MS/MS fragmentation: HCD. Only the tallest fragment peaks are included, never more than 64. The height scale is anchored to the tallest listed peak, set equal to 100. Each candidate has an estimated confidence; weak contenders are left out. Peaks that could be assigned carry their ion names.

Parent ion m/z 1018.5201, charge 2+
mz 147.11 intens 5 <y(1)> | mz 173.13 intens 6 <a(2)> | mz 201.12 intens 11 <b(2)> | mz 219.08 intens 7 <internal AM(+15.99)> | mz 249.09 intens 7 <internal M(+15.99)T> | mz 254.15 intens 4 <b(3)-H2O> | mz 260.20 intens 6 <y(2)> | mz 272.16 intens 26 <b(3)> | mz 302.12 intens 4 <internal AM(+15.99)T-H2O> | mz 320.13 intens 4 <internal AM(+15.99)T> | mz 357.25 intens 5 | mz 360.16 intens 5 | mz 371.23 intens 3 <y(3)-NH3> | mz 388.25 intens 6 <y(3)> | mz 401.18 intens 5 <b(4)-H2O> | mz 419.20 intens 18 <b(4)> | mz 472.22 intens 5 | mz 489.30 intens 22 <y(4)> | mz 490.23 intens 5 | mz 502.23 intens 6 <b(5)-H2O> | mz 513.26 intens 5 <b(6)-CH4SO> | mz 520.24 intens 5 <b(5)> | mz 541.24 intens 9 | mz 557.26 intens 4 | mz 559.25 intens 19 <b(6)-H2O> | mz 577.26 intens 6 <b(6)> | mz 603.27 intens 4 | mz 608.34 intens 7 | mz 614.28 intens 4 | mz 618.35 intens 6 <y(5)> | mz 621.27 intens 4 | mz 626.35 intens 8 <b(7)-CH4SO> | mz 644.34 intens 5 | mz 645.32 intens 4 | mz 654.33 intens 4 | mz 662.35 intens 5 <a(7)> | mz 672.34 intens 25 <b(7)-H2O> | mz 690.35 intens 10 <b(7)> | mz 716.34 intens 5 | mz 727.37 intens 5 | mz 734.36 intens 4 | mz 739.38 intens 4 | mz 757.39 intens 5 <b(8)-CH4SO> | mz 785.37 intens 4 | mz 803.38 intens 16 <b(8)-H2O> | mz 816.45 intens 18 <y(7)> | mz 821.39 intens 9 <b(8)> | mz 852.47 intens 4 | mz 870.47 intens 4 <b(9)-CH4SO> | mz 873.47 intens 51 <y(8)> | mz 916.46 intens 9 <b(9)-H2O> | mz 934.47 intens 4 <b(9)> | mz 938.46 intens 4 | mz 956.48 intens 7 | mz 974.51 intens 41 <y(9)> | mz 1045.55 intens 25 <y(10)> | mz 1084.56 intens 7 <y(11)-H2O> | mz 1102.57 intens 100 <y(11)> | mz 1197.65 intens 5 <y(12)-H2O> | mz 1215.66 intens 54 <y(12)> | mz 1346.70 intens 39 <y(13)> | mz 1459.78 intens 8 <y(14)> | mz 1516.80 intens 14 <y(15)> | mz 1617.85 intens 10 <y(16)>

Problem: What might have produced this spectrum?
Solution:
1. SLAM(+15.99)TGLMLGATGPTETQIK, 0.99

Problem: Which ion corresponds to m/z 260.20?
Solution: What appears at m/z 260.20 is y(2), namely the last 2 residues (IK), charge 1+.